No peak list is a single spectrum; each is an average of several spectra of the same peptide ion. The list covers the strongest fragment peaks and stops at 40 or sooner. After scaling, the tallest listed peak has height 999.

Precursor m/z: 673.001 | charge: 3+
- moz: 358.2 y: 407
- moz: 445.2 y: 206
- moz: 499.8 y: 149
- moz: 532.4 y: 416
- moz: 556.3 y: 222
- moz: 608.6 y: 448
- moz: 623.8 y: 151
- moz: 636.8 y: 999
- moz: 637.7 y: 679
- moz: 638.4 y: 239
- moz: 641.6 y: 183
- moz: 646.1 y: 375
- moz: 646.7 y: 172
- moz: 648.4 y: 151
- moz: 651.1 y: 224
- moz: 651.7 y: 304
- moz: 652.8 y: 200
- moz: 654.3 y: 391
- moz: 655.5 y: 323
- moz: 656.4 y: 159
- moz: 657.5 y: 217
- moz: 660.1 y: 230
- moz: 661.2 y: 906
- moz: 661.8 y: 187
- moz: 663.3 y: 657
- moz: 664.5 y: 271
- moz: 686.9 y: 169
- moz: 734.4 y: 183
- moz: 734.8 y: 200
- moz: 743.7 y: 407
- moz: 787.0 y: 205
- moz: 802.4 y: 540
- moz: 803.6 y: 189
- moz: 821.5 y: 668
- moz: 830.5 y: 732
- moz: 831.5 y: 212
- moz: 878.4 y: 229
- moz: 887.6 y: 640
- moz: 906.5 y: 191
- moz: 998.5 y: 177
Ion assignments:
358.2  y3
445.2  y4
532.4  y5
906.5  y8
608.6  y11^2
802.4  b6
998.5  b8
499.8  b8^2
556.3  b9^2
686.9  b11^2
743.7  b12^2
787.0  b13^2
830.5  b14^2
887.6  b15^2
734.4  b12-18^2
878.4  b15-18^2
803.6  b6+i
What it could be: {"HYDLC[Carbamidomethyl]IPVIC[Carbamidomethyl]TLSSNPK": 0.99}
Modified residues: carbamidomethylation on C5 and carbamidomethylation on C10 | Monoisotopic mass: 2015.9809 Da | Explained intensity: 40% | From protein: Uncharacterized protein C16C4.02c (SPCC16C4.02c, O74447) | Species: Schizosaccharomyces pombe | Order not shown by the fragments: H1-I6, P7-V8, C10-T11, P16-K17

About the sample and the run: The origin of the sample is Schizosaccharomyces pombe. Fragmentation used: CID. Low-resolution MS/MS; allow 0.5 m/z on fragment masses.